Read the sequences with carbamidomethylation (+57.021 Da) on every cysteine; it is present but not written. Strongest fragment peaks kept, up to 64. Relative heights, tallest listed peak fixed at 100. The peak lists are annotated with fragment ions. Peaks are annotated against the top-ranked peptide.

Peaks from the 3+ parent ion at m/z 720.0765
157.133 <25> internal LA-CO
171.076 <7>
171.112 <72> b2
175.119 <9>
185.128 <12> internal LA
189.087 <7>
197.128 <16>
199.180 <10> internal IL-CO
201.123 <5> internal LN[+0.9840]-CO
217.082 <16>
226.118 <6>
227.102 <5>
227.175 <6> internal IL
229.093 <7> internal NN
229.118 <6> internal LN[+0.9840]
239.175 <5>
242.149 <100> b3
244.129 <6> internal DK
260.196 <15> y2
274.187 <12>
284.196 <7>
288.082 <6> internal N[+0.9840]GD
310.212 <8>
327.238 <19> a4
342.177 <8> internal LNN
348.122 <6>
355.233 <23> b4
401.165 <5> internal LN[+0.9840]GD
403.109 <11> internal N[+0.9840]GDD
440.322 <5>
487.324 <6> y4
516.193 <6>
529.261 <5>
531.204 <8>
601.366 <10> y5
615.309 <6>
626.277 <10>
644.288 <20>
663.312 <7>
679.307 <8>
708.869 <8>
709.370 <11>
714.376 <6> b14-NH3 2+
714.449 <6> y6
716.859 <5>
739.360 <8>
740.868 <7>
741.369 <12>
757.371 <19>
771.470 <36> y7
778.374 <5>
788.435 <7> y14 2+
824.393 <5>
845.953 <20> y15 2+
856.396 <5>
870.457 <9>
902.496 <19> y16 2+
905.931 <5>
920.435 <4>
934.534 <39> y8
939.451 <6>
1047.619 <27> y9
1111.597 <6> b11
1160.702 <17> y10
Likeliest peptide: GLAILN[+0.9840]GDDKLLYGLNNLLK
P(correct): 0.98
PTMs: deamidation on N6
Chemical formula: C98H164N24O30
Calculated mass: 2157.2045 Da
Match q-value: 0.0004
Precursor neutral mass: 2157.208 Da
Residues whose order the peaks leave open: G1-L2, G7-K10, N17-L18, L19-K20

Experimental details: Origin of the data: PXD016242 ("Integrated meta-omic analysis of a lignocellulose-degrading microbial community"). Recorded for this sample: organism: SEM1b microbial consortium (Ruminiclostridium thermocellum, Coprothermobacter proteolyticus, Methanothermobacter thermautotrophicus and others); material: cells from culture; medium: spruce cellulose medium; time: 13 h. Digestion of the proteins employed trypsin. Instrument used: Q Exactive. Fragmentation used: HCD.